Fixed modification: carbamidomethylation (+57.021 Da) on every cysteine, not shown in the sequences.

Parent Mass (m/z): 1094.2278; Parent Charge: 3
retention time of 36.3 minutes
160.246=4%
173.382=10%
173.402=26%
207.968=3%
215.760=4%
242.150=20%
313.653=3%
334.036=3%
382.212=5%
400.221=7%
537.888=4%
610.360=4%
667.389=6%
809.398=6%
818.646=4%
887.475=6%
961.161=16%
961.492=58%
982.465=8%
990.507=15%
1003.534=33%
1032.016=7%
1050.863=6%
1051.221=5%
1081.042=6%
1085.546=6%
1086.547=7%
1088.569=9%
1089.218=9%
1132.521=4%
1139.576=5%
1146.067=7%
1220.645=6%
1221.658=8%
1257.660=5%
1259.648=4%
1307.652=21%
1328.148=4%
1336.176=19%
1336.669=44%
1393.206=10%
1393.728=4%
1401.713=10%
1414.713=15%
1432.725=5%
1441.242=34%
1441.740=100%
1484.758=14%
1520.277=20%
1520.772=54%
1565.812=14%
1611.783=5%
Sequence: LQASPLGPNLEVVNYRDPQADPLYGVNNAR
Estimated probability: 0.90
Calculated monoisotopic mass: 3279.6636 Da
Error: -0.6 ppm
Backbone bonds with an ion: 8 of 29
Protein: N,N-dimethylformamidase beta subunit-like C-terminal domain-containing protein (FEAC_25180, A0A0D8FRJ6)
Species: Ferrimicrobium acidiphilum
Peak assignments:
- 1441.740: y26++ iso1
- 1520.772: y28++ iso1
- 1336.669: y24++ iso1
- 1441.242: y26++
- 1003.534: y9
- 1307.652: y23++
- 1520.277: y28++
- 242.150: b2
- 1336.176: y24++
- 1414.713: y13
- 1484.758: y27++
- 1088.569: p-NH3+++
- 400.221: b4
- 1081.042: y19++
- 667.389: b7
- 1139.576: b21++
- 1432.725: y26-NH3++
- 382.212: b4-H2O
- 610.360: b6

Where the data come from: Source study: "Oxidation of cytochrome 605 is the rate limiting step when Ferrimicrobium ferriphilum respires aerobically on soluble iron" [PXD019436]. The sample material stems from Ferrimicrobium acidiphilum DSM 19497. The sample: run type: fraction series; strain: DSM 19497; material: cells; fraction: basic reverse phase fraction 11. Protease: trypsin. Acquisition: HCD on Orbitrap Fusion.